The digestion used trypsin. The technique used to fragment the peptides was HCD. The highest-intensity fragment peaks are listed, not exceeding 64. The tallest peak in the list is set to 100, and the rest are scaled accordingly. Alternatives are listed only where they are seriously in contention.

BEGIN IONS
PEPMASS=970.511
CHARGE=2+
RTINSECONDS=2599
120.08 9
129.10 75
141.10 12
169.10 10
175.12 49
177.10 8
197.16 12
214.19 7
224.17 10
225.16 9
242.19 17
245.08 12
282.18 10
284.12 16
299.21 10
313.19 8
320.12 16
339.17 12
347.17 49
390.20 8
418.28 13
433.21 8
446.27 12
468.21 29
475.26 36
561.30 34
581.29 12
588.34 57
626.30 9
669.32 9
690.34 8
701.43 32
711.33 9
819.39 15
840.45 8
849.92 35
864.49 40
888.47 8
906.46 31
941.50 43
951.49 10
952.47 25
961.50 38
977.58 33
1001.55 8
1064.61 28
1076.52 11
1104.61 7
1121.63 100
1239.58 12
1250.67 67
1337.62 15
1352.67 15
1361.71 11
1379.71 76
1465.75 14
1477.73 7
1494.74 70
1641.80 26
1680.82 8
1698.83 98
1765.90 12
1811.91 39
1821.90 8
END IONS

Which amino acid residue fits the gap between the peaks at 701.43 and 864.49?
Here the gap is 163.06, a match for tyrosine (Y) with its residue mass of 163.06.

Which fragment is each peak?
1121.63 [y10], 1698.83 [y15], 1379.71 [y12], 1494.74 [y13], 1250.67 [y11], 588.34 [y5], 175.12 [y1], 347.17 [y3], 864.49 [y7], 1811.91 [y16], 961.50 [p-H2O^2], 475.26 [y4], 849.92 [y15^2], 561.30 [b5], 977.58 [y8], 701.43 [y6], 906.46 [y16^2], 1064.61 [y9], 1641.80 [y14], 242.19 [b2], 320.12 [int(GFD)], 1352.67 [b12], 819.39 [b7], 1465.75 [b13], 418.28 [a4], 1765.90 [b16], 1239.58 [b11], 245.08 [int(DE)], 446.27 [b4], 1076.52 [b10], 1361.71 [y12-H2O], 224.17 [b2-H2O], 299.21 [b3], 282.18 [b3-NH3], 120.08 [imm(F)], 225.16 [b2-NH3], 433.21 [int(LGFD)], 1680.82 [y15-H2O], 690.34 [b6], 214.19 [a2]

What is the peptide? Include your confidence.
* KLGFDEEGSLYILKGDR: 0.99

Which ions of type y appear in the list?
y1, y3, y4, y5, y6, y7, y8, y9, y10, y11, y12, y13, y14, y15 and y16.

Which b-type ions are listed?
b2, b3, b4, b5, b6, b7, b10, b11, b12, b13 and b16.

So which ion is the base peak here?
m/z 1121.63 is identified as y10, representing the last 10 residues (GSLYILKGDR), charge 1+.